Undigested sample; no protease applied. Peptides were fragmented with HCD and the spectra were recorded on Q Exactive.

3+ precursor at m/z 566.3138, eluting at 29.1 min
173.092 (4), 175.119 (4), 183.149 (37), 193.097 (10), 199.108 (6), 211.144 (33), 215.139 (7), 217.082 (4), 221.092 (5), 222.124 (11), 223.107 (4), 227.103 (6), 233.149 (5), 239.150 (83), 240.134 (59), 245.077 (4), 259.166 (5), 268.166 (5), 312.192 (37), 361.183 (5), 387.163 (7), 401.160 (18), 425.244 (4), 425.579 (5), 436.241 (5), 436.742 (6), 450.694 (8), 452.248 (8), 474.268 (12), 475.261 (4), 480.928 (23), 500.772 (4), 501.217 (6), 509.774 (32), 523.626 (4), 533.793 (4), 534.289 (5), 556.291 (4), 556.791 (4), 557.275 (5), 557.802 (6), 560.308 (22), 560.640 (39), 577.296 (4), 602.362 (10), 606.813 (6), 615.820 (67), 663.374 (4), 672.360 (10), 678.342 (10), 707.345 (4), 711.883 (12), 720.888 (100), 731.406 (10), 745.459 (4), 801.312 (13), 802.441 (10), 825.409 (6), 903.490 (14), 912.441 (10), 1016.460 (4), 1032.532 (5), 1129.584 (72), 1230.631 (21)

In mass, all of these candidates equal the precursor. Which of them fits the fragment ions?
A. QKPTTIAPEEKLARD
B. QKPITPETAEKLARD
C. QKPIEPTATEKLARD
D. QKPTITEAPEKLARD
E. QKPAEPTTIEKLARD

B
Count the b and y ions that match: 6 for A, 13 for B, 10 for C, 7 for D and 7 for E.

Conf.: very strong, 99%
Fragment matches:
mz,ion
173.092,int TA
183.149,int PI-CO
199.108,int TP
211.144,int PI
215.139,int IT
227.103,int PE
239.150,b2-H2O+
240.134,b2-NH3+
312.192,int PIT
361.183,y3+
452.248,y8++
474.268,y4+
480.928,y13+++
523.626,y14+++
556.291,y10-H2O++
556.791,y10-H2O++ isotope
560.308,prec-H2O+++
560.640,prec-NH3+++
602.362,y5+
606.813,y11-H2O++
615.820,y11++
672.360,y12++
711.883,y13-H2O++
720.888,y13++
731.406,y6+
802.441,y7+
903.490,y8+
1032.532,y9+
1129.584,y10+
1230.631,y11+